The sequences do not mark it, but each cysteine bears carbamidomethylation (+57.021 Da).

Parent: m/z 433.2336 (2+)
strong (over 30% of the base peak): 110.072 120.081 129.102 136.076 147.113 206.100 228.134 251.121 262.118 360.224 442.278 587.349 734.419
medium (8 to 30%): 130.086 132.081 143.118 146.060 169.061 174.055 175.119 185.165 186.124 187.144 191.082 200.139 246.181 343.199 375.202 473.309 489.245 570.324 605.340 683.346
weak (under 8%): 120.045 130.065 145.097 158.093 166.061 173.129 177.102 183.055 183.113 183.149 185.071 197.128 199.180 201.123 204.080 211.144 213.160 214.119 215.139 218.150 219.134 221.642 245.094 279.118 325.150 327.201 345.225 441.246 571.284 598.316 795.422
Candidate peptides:
- MFNINVK 0.99
Molecular formula: C39H64N10O10S | Calculated mass: 864.4528 Da | Backbone bonds with an ion: 6 of 6 | Residues whose order the peaks leave open: none
Marked peaks: [(120.08, "imm F"), (129.10, "y1-H2O"), (130.09, "y1-NH3"), (147.11, "y1"), (246.18, "y2"), (251.12, "a2"), (279.12, "b2"), (327.20, "internal-INV"), (343.20, "y3-NH3"), (360.22, "y3"), (375.20, "internal-FNI"), (441.25, "internal-NINV"), (473.31, "y4"), (489.25, "internal-FNIN"), (570.32, "y5-NH3"), (587.35, "y5"), (734.42, "y6")]

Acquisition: The study covers Spodoptera frugiperda and Trichoplusia ni. Proteolysis: trypsin. Note that fragments of known charge are reported as if singly charged.